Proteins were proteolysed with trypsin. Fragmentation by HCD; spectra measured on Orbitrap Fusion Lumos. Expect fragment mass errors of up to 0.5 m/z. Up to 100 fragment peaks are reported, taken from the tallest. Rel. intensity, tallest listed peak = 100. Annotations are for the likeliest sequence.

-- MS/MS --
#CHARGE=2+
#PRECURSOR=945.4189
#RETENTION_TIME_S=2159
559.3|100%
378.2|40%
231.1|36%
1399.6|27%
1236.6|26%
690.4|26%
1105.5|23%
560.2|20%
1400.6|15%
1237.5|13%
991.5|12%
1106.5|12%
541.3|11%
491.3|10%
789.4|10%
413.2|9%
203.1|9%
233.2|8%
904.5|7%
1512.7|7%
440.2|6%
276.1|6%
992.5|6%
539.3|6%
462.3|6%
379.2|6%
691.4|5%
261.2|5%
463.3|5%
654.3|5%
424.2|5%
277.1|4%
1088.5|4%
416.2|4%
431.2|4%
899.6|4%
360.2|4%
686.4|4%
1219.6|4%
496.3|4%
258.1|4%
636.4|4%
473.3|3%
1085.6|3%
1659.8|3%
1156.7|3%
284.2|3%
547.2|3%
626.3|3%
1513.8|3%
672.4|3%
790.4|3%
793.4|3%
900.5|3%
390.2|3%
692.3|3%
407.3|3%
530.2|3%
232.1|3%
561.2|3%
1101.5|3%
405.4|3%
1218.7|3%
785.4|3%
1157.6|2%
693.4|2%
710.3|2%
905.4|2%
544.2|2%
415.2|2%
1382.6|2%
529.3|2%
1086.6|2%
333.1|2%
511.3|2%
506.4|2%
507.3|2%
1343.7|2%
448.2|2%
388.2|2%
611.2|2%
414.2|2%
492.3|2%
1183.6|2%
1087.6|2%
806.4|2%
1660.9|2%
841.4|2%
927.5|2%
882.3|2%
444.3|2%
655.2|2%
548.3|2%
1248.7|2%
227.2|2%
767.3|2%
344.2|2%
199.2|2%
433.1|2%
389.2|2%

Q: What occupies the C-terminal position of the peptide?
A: K, that is, lysine.

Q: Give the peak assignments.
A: y2 (276.1), y3 (405.4), y4 (462.3), y5 (559.3), y6 (690.4), y7 (789.4), y8 (904.5), y9 (991.5), y9 2+ (496.3), y10 (1105.5), y11 (1236.6), y12 (1399.6), y13 (1512.7), y14 (1659.8), b2 (231.1), b3 (378.2), b4 (491.3), b5 (654.3), b6 (785.4), b7 (899.6), b9 (1101.5), y2-H2O (258.1), y3-NH3 (388.2), y5-H2O (541.3), y6-H2O (672.4), y10-NH3 (1088.5), y12-NH3 (1382.6), b3-H2O (360.2), b4-H2O (473.3), b5-H2O (636.4), b6-H2O (767.3), b7-NH3 (882.3), a2 (203.1), a5 (626.3), b3 isotope (379.2), b4 isotope (492.3), y5 isotope (560.2), b5 isotope (655.2), y6 isotope (691.4), y7 isotope (790.4), b7 isotope (900.5), y8 isotope (905.4), y9 isotope (992.5), y10 isotope (1106.5), y11 isotope (1237.5), y12 isotope (1400.6), y13 isotope (1513.8), y14 isotope (1660.9)

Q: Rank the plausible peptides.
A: TEFLYMNSDVMPGEEK (99%)

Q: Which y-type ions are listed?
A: y2, y3, y4, y5, y6, y7, y8, y9, y10, y11, y12, y13 and y14.